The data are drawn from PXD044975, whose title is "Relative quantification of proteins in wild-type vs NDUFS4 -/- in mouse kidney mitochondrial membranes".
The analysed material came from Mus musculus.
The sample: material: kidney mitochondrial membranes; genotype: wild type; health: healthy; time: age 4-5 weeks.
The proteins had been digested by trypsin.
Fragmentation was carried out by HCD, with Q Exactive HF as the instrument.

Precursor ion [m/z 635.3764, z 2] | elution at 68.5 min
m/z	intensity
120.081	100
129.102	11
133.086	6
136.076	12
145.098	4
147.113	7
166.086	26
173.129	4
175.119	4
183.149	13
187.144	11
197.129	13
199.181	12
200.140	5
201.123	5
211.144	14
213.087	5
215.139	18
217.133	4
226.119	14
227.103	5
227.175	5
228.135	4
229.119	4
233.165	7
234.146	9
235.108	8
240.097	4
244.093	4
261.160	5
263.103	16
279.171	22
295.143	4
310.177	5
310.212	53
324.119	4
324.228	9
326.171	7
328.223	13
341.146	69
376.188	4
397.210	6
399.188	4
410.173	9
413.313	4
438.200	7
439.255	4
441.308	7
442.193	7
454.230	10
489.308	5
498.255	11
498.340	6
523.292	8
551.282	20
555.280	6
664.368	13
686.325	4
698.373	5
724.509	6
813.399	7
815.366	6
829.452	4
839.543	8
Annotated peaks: F immonium (120.081), y1 (166.086), a2 (187.144), b2-18 (197.129), b2 (215.139), y2-18 (261.160), y2 (279.171), b3-18 (310.212), IIP internal (324.228), DPI internal (326.171), b3 (328.223), PQD internal (341.146), a4 (413.313), PQDP internal (438.200), DPIL internal (439.255), b4 (441.308), IPQD internal (454.230), y4 (489.308), PQDPI internal (551.282), PQDPIL internal (664.368), y7 (829.452)
Candidate sequences:
1. LTIIPQDPILF (almost certain)
Monoisotopic mass: 1268.7380 Da
Mass error: +0.2 ppm
Intensity explained: 59%
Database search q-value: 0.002
Stretches of unproven order: L1-T2, P5-D7, P8-I9